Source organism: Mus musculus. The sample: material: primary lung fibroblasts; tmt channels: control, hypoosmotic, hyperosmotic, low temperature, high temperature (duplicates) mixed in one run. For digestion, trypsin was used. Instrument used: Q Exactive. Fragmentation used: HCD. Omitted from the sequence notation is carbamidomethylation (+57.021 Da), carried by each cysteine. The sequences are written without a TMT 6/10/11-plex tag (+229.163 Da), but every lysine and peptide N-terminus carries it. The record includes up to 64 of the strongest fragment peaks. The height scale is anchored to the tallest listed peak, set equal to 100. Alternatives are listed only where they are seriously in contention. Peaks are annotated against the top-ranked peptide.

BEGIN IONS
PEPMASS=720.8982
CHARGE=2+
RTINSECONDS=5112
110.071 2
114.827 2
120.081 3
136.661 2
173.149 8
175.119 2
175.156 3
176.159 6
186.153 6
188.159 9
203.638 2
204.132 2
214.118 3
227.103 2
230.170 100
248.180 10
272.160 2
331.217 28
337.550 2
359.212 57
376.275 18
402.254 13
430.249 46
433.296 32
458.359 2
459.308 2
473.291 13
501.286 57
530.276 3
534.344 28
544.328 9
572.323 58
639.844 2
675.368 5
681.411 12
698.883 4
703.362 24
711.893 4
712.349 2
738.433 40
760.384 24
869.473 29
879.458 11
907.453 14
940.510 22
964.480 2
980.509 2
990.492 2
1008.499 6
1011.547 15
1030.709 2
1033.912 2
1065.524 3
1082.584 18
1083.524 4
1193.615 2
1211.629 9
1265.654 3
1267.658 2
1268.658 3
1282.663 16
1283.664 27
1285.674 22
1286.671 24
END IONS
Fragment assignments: 376.28: y_1 +K, 433.30: y_2 +G, 534.34: y_3 +T, 681.41: y_4 +F, 738.43: y_5 +G, 869.47: y_6 +M, 940.51: y_7 +A, 1011.55: y_8 +A, 1082.58: y_9 +A, 359.21: b_1 +E, 430.25: b_2 +A, 501.29: b_3 +A, 572.32: b_4 +A, 703.36: b_5 +M, 760.38: b_6 +G, 907.45: b_7 +F, 1008.50: b_8 +T, 1065.52: b_9 +G, 990.49: b_8-H2O, 331.22: a_1, 402.25: a_2, 473.29: a_3, 544.33: a_4, 675.37: a_5, 879.46: a_7, 980.51: a_8, 711.89: parent-H2O++, 214.12: int. AAA, 120.08: F immonium, 230.17: whole tag
Candidate: EAAAMGFTGK [0.99]
Calculated mass: 1439.7848 Da
Precursor error: -2.1 ppm
Matched intensity: 78%
Precursor neutral mass: 1439.782 Da
Stretches of unproven order: none